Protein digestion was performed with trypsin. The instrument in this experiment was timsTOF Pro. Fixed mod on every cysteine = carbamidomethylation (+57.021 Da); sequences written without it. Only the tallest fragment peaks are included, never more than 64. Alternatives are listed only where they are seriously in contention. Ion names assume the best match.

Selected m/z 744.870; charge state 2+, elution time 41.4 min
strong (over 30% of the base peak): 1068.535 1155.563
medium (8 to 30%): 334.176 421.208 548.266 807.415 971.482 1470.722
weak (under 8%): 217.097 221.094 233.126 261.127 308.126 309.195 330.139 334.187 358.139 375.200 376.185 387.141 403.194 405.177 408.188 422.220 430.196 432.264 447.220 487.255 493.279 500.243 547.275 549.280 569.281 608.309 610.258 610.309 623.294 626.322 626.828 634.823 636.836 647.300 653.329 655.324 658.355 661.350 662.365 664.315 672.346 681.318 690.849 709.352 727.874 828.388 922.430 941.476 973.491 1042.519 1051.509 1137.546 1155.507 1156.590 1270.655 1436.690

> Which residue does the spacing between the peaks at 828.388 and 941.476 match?
Here the gap is 113.088, a match for leucine or isoleucine (L/I) with its residue mass of 113.084.

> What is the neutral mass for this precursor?
Multiplying (m/z − 1.00728) by 2 gives a neutral mass of 1487.725 Da.

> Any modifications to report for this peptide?
None to report.

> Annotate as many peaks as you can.
447.220 y4; 548.266 y5 +T; 661.350 y6 +I; 971.482 y8 +YF; 1068.535 y9 +P; 1155.563 y10 +S; 634.823 y11^2 +L; 221.094 b2 +GY; 334.176 b3 +L; 421.208 b4 +S; 681.318 b6 +PY; 828.388 b7 +F; 941.476 b8 +I; 1042.519 b9 +T; 430.196 y4-17; 1051.509 y9-17; 1137.546 y10-18; 569.281 y10-18^2; 626.322 y11-17^2; 403.194 b4-18; 500.243 b5-18; 653.329 a6; 408.188 internal PYF

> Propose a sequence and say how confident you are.
GYLSPYFITNADK [almost certain, 99%]

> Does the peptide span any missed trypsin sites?
Zero missed sites.

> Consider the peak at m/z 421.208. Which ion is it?
Ion: b4. m/z: 421.208. Corresponds to the first 4 residues (GYLS), charge 1+.

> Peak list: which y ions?
y4, y5, y6, y8, y9, y10 and y11.

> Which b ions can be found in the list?
b2, b3, b4, b6, b7, b8 and b9.